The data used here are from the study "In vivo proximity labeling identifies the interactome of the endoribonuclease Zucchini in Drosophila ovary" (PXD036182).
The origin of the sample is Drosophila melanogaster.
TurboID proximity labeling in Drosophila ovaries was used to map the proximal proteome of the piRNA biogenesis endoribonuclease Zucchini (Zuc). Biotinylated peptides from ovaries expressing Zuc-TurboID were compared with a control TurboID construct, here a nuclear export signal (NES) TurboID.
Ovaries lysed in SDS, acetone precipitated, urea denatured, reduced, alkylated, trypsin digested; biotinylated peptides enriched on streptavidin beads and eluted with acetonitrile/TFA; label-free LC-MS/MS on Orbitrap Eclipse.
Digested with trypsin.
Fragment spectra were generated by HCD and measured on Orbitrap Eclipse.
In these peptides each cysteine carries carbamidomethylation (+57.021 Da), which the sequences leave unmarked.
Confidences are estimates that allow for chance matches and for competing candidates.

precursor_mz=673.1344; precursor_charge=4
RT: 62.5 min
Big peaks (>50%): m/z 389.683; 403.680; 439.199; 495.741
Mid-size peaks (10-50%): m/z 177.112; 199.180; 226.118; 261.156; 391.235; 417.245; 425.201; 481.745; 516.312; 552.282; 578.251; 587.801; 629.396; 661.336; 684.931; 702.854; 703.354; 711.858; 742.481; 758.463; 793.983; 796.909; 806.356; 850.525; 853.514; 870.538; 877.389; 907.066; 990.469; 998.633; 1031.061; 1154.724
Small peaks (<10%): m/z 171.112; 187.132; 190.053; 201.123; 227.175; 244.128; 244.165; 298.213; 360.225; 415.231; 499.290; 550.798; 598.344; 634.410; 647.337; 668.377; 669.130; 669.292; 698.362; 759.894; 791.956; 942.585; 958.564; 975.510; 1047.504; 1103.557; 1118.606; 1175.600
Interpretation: N[Ammonia-loss]GQTREHALLAFTLGVKQLIVGVNK (about even, 45%); alternatively NGQ[Ammonia-loss]TREHALLAFTLGVKQLIVGVNK (less likely, 25%)
The fragments leave the site open.
Observed mass: 2688.508 Da
What each peak is, assuming the first: 261.156 y2 | 360.225 y3 | 417.245 y4 | 516.312 y5 | 629.396 y6 | 742.481 y7 | 870.538 y8 | 998.633 y9 | 1154.724 y11 | 634.410 y12²⁺ | 684.931 y13²⁺ | 758.463 y14²⁺ | 793.983 y15²⁺ | 850.525 y16²⁺ | 907.066 y17²⁺ | 942.585 y18²⁺ | 669.292 b6 | 806.356 b7 | 403.680 b7²⁺ | 877.389 b8 | 439.199 b8²⁺ | 990.469 b9 | 495.741 b9²⁺ | 1103.557 b10 | 552.282 b10²⁺ | 587.801 b11²⁺ | 661.336 b12²⁺ | 711.858 b13²⁺ | 796.909 b15²⁺ | 1031.061 b19²⁺ | 244.128 y2-NH3 | 499.290 y5-NH3 | 853.514 y8-NH3 | 702.854 b13-H2O²⁺ | 759.894 b14-NH3²⁺ | 171.112 LG internal | 199.180 LL-CO internal | 227.175 LL internal | 298.213 ALL internal | 703.354 b13-H2O²⁺ isotope